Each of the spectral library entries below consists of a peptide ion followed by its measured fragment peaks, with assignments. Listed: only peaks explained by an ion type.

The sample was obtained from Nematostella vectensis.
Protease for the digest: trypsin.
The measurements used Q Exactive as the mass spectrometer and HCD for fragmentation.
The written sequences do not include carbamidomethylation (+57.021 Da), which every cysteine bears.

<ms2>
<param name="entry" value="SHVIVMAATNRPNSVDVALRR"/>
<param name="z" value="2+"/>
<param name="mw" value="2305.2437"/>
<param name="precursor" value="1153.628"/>
<x>175.1190 225.0976 324.1662 437.2480 536.3224 597.3842 614.4087 667.3575 846.9170 1058.0704 1066.5709 1144.6241 1145.1198 1180.6208 1391.7269 1692.8342 2115.1052 2132.1384</x>
<ab>38.68 4.95 6.69 2.25 1.28 1.60 12.45 1.58 1.51 1.69 19.13 35.60 100.00 2.08 1.62 13.20 1.72 11.15</ab>
<ann>"y1" "b2" "b3" "b4" "b5" "y5-NH3" "y5" "b6" "b16++" "b20-NH3++" "b20++" "precursor-H2O++" "precursor-NH3++" "b11" "b13" "b16" "b20-NH3" "b20"</ann>
</ms2>
Estimated confidence: near certain

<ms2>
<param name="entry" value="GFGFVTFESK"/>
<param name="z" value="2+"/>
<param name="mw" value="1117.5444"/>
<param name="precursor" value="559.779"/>
<x>84.0449 84.0814 120.0810 129.1024 130.0862 147.1129 173.1279 177.1023 183.1126 201.1230 205.0970 234.1448 249.1233 262.1187 345.1763 363.1851 510.2570 550.7686 611.3040 710.3715 857.4413 914.4605</x>
<ab>5.54 10.64 90.19 18.64 3.64 8.81 6.15 100.00 6.45 6.57 30.54 17.16 3.40 20.17 5.72 6.85 7.07 3.43 19.62 20.61 3.81 22.83</ab>
<ann>"imm(E-H2O)" "imm(K-NH3)" "imm(F)" "y1-H2O" "y1-NH3" "y1" "int VT-CO" "a2" "int VT-H2O" "int VT" "b2" "y2" "int TF" "b3" "y3-H2O" "y3" "y4" "precursor-H2O++" "y5" "y6" "y7" "y8"</ann>
</ms2>
Estimated confidence: near certain

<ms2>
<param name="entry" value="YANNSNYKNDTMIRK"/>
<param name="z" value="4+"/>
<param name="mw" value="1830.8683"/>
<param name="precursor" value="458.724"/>
<x>129.1023 130.0863 136.0757 147.1126 184.0716 186.0873 202.0815 207.1125 235.1077 303.2136 324.6965 416.2991 439.2310 503.2747 547.3400 584.8069 633.3121 641.8288 648.3826 676.8336 685.3502 733.8571 742.3729 763.4134 877.4545</x>
<ab>29.76 19.56 100.00 9.03 6.71 6.16 4.75 30.25 6.12 2.76 7.31 12.92 7.17 6.09 14.39 4.81 2.84 4.61 8.88 4.54 11.43 6.43 10.23 2.96 10.60</ab>
<ann>"y1-H2O" "y1-NH3" "imm(Y)" "y1" "int NS-H2O" "int AN" "int NS" "a2" "b2" "y2" "y5++" "y3" "y7++" "y8++" "y4" "y9++" "y10-NH3++" "y10++" "y5" "y11-NH3++" "y11++" "y12-NH3++" "y12++" "y6" "y7"</ann>
</ms2>
Estimated confidence: near certain